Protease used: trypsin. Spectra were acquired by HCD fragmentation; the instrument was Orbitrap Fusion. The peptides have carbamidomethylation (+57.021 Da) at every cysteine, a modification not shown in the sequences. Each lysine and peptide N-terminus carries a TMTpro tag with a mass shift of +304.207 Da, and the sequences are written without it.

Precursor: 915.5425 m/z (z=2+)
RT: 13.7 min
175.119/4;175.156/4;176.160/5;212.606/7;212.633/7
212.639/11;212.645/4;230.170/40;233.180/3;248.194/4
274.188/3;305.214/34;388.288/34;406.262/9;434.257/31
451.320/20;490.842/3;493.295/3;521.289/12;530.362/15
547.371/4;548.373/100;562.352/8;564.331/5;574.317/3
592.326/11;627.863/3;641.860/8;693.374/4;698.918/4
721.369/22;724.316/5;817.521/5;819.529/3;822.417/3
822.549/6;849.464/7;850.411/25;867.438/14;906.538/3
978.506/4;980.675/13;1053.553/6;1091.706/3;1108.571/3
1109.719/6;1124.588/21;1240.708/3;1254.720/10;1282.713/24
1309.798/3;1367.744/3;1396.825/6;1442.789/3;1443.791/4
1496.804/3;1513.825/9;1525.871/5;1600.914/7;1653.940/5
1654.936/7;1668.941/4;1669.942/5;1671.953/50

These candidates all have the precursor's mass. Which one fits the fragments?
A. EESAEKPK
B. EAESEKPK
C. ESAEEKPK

C fits best. b and y ions matched: 11 for A, 11 for B and 14 for C.

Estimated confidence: 99%
Peaks accounted for:
451.320,y1
548.373,y2
980.675,y3
1109.719,y4
1309.798,y6
1396.825,y7
698.918,y7²⁺
434.257,b1
521.289,b2
592.326,b3
721.369,b4
850.411,b5
1282.713,b6
641.860,b6²⁺
530.362,y2-H2O
1091.706,y4-H2O
574.317,b3-H2O
406.262,a1
493.295,a2
564.331,a3
693.374,a4
822.417,a5
1254.720,a6
906.538,prec-H2O²⁺
562.352,int EK
305.214,intact tag